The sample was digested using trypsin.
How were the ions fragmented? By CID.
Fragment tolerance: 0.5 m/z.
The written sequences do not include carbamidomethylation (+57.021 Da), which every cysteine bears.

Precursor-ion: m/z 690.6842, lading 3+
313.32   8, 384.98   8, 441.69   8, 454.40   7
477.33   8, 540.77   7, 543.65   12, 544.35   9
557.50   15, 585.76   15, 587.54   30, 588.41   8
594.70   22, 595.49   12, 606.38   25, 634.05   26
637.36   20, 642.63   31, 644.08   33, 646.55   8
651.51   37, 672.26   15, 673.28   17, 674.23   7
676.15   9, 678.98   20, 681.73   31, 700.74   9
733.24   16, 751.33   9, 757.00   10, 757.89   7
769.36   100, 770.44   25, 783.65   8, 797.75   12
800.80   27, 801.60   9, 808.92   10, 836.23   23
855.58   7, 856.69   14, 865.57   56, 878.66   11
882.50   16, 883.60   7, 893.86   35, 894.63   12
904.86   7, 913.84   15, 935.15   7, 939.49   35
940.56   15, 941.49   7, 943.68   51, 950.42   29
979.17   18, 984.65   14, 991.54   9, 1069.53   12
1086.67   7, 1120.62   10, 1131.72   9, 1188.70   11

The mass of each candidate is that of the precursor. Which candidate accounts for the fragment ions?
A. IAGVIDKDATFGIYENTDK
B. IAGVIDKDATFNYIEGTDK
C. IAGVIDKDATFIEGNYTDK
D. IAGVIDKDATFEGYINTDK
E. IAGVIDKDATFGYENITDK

A - IAGVIDKDATFGIYENTDK.

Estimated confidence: 0.99
Peak assignments: y6 (769.36), y15²⁺ (865.57), y17²⁺ (943.68), b13²⁺ (651.51), y8 (939.49), b13-H2O²⁺ (642.63), y6+i (770.44), y5 (606.38), y10²⁺ or b12²⁺ (594.70), y18²⁺ (979.17), b14²⁺ (733.24), y7 (882.50), y8+i (940.56), b11-H2O²⁺ (557.50), b10 (984.65), b15²⁺ (797.75), b12 (1188.70), y14²⁺ (808.92), y13²⁺ or y6-H2O (751.33), b11 (1131.72), a4 (313.32), y7²⁺ (441.69), y4 (477.33), y9 (1086.67), b5 (454.40), b17²⁺ (904.86)